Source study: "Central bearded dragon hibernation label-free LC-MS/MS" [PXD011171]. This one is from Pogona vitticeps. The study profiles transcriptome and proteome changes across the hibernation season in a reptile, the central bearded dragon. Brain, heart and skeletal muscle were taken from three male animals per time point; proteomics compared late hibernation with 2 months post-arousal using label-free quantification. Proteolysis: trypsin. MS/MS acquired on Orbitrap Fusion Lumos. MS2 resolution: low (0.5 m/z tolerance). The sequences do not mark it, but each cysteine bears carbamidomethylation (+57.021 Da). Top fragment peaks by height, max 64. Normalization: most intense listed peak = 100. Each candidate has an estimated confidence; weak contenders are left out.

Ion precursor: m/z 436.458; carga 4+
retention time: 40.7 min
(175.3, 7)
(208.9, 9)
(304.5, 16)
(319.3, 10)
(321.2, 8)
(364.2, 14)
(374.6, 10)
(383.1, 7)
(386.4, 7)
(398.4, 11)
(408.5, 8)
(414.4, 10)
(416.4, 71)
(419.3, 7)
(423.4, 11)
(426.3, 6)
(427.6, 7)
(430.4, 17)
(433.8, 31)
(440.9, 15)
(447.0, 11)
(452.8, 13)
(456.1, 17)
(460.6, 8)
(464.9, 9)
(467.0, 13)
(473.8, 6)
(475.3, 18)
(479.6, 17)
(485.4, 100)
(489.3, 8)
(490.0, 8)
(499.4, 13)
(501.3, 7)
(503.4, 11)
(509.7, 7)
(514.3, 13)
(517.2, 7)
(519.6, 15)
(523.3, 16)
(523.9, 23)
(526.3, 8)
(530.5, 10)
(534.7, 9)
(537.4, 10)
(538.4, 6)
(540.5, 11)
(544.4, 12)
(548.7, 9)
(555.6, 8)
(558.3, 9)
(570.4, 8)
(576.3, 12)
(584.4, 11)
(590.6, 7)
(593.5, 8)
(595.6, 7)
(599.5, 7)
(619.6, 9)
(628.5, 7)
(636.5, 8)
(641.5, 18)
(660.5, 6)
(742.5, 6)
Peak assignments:
  416.4 y4
  475.3 b8^2
  576.3 y5
  319.3 y3
  548.7 b9^2
  558.3 y5-18
  175.3 y1
Rank 1: KSKCPANYFACPSGR
Probability: 0.99
Formula: C74H115N23O22S2
Calculated monoisotopic mass: 1741.8028 Da
Intensity explained: 16%
Observed mass: 1741.803 Da
Order not shown by the fragments: K1-Y8, S13-G14